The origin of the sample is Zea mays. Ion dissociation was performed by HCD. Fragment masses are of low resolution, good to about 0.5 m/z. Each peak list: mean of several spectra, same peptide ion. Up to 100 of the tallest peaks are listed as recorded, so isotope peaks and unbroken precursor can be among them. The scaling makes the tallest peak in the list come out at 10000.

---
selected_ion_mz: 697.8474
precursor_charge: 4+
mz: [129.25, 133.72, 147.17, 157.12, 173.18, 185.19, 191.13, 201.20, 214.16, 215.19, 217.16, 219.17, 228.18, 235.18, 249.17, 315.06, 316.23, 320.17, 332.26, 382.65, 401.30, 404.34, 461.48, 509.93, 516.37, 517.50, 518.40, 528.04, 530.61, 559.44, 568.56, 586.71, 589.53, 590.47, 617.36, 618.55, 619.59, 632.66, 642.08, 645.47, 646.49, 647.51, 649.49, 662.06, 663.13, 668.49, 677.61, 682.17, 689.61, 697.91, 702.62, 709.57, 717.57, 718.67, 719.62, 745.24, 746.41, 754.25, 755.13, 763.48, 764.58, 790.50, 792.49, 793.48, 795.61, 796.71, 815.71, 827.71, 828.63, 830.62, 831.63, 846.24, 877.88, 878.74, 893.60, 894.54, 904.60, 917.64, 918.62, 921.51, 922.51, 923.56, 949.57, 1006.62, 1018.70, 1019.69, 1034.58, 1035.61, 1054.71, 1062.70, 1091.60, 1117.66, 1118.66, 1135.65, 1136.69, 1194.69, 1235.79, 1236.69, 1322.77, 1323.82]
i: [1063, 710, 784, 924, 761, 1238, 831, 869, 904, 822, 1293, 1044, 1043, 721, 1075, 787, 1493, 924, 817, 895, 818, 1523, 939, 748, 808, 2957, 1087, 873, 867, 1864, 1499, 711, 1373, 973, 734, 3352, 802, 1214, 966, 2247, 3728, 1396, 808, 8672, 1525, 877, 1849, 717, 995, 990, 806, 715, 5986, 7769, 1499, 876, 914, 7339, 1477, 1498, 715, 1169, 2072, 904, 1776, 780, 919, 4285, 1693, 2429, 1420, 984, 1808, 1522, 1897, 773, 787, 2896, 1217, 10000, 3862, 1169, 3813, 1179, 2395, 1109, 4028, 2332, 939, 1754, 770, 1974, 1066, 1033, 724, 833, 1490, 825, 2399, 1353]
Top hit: MLRDEFELTM(ox)ALSGC(cam)TSLAEITRK - 99%
Chemical formula: C117H198N32O40S3 | Calculated mass: 2787.3605 Da | Explained intensity: 64% | Bonds covered: 19 of 23 | From protein: Glycolate oxidase 1 (GO1, A0A3L6E0R4) | Location: 330-353
Interpreted peaks:
129.25 → y1-H2O
147.17 → y1
201.20 → b3 2+
217.16 → a2
401.30 → b3
404.34 → y3
461.48 → b7 2+
509.93 → y9 2+
516.37 → b4
517.50 → y4
518.40 → y4 13C
568.56 → b9 2+
617.36 → a5
618.55 → y11 2+
642.08 → b10 2+
645.47 → b5
646.49 → y5
647.51 → y5 13C
662.06 → y12 2+
677.61 → b11 2+
717.57 → y6
718.67 → y13 2+
754.25 → y14 2+
792.49 → b6
793.48 → b6 13C
827.71 → y15 2+
830.62 → y7
831.63 → y7 13C
904.60 → b7-NH3
917.64 → y8
918.62 → y8 13C
921.51 → b7
922.51 → b7 13C
1006.62 → a8
1018.70 → y9
1019.69 → y9 13C
1034.58 → b8
1035.61 → b8 13C
1117.66 → b9-H2O
1135.65 → b9
1194.69 → y21 2+
1235.79 → y11
1236.69 → y11 13C
1322.77 → y12
1323.82 → y12 13C